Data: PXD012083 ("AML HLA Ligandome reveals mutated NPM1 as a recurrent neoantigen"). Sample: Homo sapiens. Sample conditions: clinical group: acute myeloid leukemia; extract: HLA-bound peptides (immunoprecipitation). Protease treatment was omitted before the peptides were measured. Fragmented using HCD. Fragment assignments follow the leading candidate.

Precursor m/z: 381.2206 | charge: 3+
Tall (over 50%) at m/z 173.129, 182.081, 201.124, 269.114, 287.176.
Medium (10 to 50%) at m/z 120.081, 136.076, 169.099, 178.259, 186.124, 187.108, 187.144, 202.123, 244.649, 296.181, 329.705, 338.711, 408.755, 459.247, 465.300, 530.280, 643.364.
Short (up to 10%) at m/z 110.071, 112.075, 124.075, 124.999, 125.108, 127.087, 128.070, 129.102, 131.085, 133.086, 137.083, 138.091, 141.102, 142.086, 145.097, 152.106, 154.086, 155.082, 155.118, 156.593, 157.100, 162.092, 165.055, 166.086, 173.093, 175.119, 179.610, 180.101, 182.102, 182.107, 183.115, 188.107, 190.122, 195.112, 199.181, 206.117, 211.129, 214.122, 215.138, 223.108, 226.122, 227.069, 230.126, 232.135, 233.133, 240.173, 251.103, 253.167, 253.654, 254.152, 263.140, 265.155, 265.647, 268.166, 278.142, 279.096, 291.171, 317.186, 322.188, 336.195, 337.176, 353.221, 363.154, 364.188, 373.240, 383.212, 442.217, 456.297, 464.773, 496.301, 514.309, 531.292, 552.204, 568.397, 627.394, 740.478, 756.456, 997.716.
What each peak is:
| m/z | ion |
|---|---|
| 166.086 | y1 |
| 322.188 | y2 |
| 459.247 | y3 |
| 230.126 | y3^2 |
| 530.280 | y4 |
| 265.647 | y4^2 |
| 643.364 | y5 |
| 756.456 | y6 |
| 464.773 | y8^2 |
| 514.309 | y9^2 |
| 214.122 | b2 |
| 442.217 | y3-NH3 |
| 186.124 | a2 |
| 110.071 | imm. H |
| 120.081 | imm. F |
Best match: NVATILAHRF
Match confidence: probable, 90%
Modifications: none
Theoretical neutral mass: 1140.6404 Da
Matched intensity: 13%
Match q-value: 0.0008
Protein match: Mitochondrial protein C2orf69 (C2orf69, Q8N8R5)
Taxon: Homo sapiens
Precursor neutral mass: 1140.640 Da